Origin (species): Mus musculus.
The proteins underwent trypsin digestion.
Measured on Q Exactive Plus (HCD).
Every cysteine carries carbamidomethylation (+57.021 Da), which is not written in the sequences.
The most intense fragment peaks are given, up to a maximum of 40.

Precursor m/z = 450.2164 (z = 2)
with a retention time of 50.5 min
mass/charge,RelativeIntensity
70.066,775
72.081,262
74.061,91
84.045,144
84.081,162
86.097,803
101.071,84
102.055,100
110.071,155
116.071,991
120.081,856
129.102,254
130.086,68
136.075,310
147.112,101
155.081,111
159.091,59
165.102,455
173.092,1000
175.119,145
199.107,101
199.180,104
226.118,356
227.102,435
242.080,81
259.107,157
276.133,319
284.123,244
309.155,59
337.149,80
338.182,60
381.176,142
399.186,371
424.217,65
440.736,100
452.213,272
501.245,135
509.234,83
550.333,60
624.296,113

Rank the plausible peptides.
{"FQPGAPEGP": "confident, 99%"}

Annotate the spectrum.
ion	m/z
y1+	116.071
y2+	173.092
y4+	399.186
y7+	624.296
b2+	276.133
b5+	501.245
y2-H2O+	155.081
y3-H2O+	284.123
y4-H2O+	381.176
y5-H2O+	452.213
y6-H2O+	509.234
b2-NH3+	259.107
internal PE-CO	199.107
internal QP	226.118
internal PE	227.102
imm(P)	70.066
imm(E-H2O)	84.045
imm(Q)	101.071
imm(E)	102.055
imm(F)	120.081

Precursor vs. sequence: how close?
The error is -0.3 ppm, given a calculated m/z of 450.2165.

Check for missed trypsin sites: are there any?
Count: 0.